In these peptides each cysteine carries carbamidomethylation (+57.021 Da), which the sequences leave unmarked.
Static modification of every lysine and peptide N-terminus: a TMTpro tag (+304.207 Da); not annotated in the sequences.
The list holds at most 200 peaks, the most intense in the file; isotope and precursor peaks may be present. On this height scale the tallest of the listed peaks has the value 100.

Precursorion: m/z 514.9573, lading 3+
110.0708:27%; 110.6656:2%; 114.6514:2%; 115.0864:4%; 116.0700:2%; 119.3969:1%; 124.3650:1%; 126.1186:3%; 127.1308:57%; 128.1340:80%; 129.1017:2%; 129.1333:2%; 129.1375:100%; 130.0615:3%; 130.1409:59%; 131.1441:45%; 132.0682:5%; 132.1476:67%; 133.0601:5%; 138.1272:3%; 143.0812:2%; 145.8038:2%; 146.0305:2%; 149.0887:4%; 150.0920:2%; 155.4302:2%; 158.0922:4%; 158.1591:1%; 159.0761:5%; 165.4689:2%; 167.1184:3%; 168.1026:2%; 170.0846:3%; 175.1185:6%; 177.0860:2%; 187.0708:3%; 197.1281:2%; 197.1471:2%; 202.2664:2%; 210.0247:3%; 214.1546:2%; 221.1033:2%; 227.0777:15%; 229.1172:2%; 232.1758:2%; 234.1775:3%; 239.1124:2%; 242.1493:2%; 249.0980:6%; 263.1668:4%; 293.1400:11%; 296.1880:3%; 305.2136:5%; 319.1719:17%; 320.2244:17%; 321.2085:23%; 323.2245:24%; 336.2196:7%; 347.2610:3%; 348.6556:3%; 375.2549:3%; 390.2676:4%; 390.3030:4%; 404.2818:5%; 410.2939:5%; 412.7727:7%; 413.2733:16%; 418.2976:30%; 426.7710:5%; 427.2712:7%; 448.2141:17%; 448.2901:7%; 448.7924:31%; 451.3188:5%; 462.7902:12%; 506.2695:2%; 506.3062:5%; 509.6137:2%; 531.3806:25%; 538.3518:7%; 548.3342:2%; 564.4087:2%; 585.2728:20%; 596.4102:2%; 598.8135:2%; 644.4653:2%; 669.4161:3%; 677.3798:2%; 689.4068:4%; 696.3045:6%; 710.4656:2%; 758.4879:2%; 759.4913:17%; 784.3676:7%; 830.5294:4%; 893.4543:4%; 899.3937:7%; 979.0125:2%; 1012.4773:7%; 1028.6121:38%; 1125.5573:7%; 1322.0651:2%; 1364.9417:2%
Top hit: ILLDAQHESGR
Estimated probability: 99%
Next best: none
Molecular formula: C60[13C]7H112N18[15N]2O21 | Theoretical neutral mass: 1541.8486 Da | Error: +0.9 ppm | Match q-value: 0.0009
Ions assigned: 110.0708 (immonium H); 126.1186 (reporter ion); 127.1308 (reporter ion); 128.1340 (reporter ion); 129.1333 (reporter ion); 129.1375 (reporter ion); 130.1409 (reporter ion); 131.1441 (reporter ion); 132.1476 (reporter ion); 158.0922 (y1-NH3); 175.1185 (y1); 293.1400 (y5(2+)); 305.2136 (tag ion); 319.1719 (y3); 348.6556 (y6-NH3(2+)); 390.3030 (a1); 418.2976 (b1); 448.2141 (y4); 531.3806 (b2); 585.2728 (y5); 644.4653 (b3); 696.3045 (y6-NH3); 759.4913 (b4); 784.3676 (y7); 830.5294 (b5); 899.3937 (y8); 1012.4773 (y9); 1125.5573 (y10)

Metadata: Species sampled: Rattus norvegicus. Proteins were cut into peptides with trypsin. Mass spectrometer used: Orbitrap Exploris 480. These are deconvoluted peaks, so an ion of higher charge, the precursor included, can appear at its 1+ m/z.